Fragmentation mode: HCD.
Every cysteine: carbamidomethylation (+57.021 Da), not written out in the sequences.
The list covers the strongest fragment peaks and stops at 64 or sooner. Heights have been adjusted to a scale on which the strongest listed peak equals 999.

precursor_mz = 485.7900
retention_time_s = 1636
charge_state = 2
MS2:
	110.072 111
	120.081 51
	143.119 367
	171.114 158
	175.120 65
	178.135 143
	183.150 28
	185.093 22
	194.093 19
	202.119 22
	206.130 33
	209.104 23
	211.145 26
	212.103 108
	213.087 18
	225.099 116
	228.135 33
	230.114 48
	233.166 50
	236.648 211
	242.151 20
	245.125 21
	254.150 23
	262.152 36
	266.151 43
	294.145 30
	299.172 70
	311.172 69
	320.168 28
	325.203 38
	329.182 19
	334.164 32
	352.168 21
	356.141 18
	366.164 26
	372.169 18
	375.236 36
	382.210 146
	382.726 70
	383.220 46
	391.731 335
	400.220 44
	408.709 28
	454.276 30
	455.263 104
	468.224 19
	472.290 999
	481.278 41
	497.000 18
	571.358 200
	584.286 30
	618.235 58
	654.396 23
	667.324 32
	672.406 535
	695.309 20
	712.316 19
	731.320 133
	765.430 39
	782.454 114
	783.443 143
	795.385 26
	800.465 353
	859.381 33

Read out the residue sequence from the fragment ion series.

The precursor m/z of 485.7900 at charge 2+ translates to a neutral mass of 969.565 Da.

y series from the C-terminal end, starting value H2O + H+ (19.018):
y1 175.120: +156.102 = R
y2 262.152: +87.032 = S
y3 375.236: +113.084 = L/I
y4 472.290: +97.054 = P
y5 571.358: +99.068 = V
y6 672.406: +101.048 = T
y7 800.465: +128.059 = Q
Difference between MH+ and the last y ion: 170.11 = a gap that fits A + V, or G + L/I (order open)

Take a proton (1.007) as the start and read the b series from the N-terminus:
b2 171.114: +170.107 = a gap that fits A + V, or G + L/I (order open)
b3 299.172: +128.058 = Q
b4 400.220: +101.048 = T

Partial sequence: <gap 170.107>QTVPLSR. Each L may be isoleucine.

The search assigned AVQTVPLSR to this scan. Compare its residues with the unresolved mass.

170.107 Da is AV, whose residues add up to 170.106.
The peptide's calculated mass is 969.561 Da.

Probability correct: 0.99
Identified fragments: 143.119 = a2, 171.114 = b2, 175.120 = y1, 183.150 = int(PL-CO), 202.119 = int(QT-CO), 211.145 = int(PL), 212.103 = int(QT-H2O), 228.135 = y4-NH3²⁺, 230.114 = int(QT), 236.648 = y4²⁺, 245.125 = y2-NH3, 262.152 = y2, 299.172 = b3, 311.172 = int(VQT-H2O), 329.182 = int(VQT), 375.236 = y3, 382.210 = b4-H2O, 391.731 = y7-H2O²⁺, 400.220 = b4, 454.276 = y4-H2O, 455.263 = y4-NH3, 472.290 = y4, 481.278 = b5-H2O, 571.358 = y5, 654.396 = y6-H2O, 672.406 = y6, 782.454 = y7-H2O, 783.443 = y7-NH3, 800.465 = y7